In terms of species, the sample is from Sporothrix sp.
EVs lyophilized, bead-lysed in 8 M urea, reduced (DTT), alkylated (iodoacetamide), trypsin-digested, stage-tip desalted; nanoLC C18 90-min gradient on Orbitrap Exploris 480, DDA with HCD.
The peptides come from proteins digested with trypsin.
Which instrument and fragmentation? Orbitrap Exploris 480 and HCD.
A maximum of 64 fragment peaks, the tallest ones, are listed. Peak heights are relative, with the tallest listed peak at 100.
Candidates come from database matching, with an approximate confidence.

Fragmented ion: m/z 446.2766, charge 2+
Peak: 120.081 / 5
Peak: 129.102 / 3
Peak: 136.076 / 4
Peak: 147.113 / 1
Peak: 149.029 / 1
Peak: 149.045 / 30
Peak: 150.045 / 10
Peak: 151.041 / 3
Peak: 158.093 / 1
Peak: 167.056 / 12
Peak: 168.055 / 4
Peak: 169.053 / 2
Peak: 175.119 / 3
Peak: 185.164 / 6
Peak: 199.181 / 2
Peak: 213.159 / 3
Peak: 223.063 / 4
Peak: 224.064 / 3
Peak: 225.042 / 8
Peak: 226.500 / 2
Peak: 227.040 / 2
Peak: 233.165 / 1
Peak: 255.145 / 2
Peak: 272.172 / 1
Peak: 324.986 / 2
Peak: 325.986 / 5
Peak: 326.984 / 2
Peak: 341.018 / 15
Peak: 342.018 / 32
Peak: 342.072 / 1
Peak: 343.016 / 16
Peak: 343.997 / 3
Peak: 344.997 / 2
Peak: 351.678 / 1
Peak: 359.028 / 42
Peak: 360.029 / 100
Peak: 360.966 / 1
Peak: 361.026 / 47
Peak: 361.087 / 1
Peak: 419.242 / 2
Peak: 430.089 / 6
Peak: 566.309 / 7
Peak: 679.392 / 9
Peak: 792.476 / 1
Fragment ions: y1 175.119, y2 272.172, y3 419.242, y4 566.309, y5 679.392, y6 792.476, b2 213.159, y1-NH3 158.093, y2-NH3 255.145, a2 185.164, imm(F) 120.081
Match: VLIFFPR
Est. probability: 90%
Modifications: none
Molecular formula: C46H70N10O8
Calculated mass: 890.5378 Da
Precursor mass error: +0.9 ppm
Explained intensity: 10%
Backbone bonds with an ion: 6 of 6
Precursor neutral mass: 890.539 Da